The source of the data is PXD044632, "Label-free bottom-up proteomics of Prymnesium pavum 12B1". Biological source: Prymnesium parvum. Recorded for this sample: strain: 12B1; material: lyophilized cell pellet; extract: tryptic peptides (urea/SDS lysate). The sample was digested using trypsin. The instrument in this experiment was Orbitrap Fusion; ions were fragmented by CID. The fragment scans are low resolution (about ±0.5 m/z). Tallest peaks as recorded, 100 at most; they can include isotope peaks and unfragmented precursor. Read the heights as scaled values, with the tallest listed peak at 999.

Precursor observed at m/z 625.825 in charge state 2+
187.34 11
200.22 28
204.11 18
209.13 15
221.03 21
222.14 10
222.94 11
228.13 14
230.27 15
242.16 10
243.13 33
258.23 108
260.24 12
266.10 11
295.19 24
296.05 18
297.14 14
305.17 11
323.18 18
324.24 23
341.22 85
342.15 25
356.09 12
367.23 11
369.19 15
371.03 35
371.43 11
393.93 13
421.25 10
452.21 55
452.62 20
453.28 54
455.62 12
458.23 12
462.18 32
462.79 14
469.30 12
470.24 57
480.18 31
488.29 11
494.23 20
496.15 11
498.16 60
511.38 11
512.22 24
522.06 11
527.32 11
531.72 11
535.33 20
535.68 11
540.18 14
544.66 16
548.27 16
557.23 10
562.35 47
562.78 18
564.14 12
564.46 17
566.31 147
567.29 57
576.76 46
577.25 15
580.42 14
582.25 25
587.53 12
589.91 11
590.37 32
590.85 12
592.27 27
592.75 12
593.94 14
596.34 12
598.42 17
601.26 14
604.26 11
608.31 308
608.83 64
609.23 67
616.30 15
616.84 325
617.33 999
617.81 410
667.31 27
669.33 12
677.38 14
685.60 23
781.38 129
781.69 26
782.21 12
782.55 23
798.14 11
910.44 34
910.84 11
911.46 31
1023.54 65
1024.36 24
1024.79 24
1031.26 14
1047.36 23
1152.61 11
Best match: QVLESQPQHGK (very strong)
PTMs: none
Formula: C53H87N17O18
Protein match: Cysteinyl-tRNA ligase anticodon binding domain-containing protein (AB1Y20_007417, A0AB34IW13)
Species: Prymnesium parvum
Precursor neutral mass: 1249.635 Da
Residues whose order the peaks leave open: Q1-V2, L3-E4, S5-Q6, P7-K11
Interpreted peaks: a2 = 200.22 | y3 or b3 = 341.22 | b4 = 470.24 | y9++ = 512.22 | y5 = 566.31 | y5 iso1 = 567.29 | precursor-H2O++ = 616.84 | precursor-NH3++ = 617.81 | b6-H2O = 667.31 | y7 = 781.38 | y9 = 1023.54 | y9 iso1 = 1024.36